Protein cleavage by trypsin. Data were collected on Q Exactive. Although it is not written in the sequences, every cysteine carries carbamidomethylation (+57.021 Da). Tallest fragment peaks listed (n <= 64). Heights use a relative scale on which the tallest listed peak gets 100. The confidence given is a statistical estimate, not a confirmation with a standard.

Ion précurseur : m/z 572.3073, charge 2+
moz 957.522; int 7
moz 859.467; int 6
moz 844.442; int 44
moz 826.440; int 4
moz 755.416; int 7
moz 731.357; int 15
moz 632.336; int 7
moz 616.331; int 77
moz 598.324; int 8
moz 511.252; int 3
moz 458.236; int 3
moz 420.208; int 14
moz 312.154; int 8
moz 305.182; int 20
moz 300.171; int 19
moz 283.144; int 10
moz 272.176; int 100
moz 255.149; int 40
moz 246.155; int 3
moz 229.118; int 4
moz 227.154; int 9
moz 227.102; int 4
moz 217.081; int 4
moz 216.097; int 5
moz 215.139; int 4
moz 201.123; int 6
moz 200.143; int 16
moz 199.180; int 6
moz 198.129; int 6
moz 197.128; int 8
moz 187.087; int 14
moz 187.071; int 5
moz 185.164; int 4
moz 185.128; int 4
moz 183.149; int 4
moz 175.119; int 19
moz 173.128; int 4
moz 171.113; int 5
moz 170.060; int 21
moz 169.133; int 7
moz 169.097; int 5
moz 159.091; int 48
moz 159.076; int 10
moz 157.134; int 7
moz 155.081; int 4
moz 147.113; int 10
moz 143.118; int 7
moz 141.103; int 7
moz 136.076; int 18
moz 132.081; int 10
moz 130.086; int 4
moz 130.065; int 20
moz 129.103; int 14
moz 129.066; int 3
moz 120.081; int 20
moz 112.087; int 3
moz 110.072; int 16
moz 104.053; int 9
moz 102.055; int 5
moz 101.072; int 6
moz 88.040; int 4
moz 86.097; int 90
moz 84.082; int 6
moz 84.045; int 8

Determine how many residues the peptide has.
10 amino acid residues.

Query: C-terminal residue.
It is lysine (K).

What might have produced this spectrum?
WILDPVDGTK [confident]

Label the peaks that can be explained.
272.176 [a2], 86.097 [imm(L/I)], 616.331 [y6], 159.091 [imm(W)], 844.442 [y8], 305.182 [y3], 300.171 [b2], 731.357 [y7], 420.208 [y4], 129.103 [y1-H2O], 159.076 [internal-GT], 147.113 [y1], 598.324 [y6-H2O], 197.128 [internal-PV], 312.154 [internal-DPV], 957.522 [y9], 169.133 [internal-PV-CO], 201.123 [internal-LD-CO], 84.082 [imm(K-NH3)], 130.086 [y1-NH3], 229.118 [internal-LD], 88.040 [imm(D)]